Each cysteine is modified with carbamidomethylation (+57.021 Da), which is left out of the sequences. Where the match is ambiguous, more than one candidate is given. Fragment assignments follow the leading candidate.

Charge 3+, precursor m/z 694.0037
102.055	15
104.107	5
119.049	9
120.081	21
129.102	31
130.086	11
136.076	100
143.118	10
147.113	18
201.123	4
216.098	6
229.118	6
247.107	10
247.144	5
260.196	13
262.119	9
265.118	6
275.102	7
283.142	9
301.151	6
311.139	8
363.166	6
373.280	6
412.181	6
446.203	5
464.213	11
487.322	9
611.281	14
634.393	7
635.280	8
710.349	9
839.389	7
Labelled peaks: 147.113 y1 +K, 260.196 y2 +L, 373.280 y3 +I, 487.322 y4 +N, 634.393 y5 +F, 301.151 b3 +DGK, 464.213 b4 +Y, 611.281 b5 +F, 710.349 b6 +V, 839.389 b7 +E, 129.102 y1-18, 130.086 y1-17, 283.142 b3-18, 446.203 b4-18, 201.123 internal VE-28, 216.098 internal NT, 229.118 internal VE, 247.144 internal FV, 262.119 internal FN, 311.139 internal YF, 363.166 internal NTF, 102.055 immonium E, 120.081 immonium F, 136.076 immonium Y
Proposed peptides:
* DGKYFVEYDGGNTFNILK 99%
Precursor error: -2.7 ppm; Explained intensity: 85%; From protein: RCG31965 (Mup5, A6KDY3); Position in protein: 96-113

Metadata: The sample comes from Rattus norvegicus. The sample was digested using trypsin.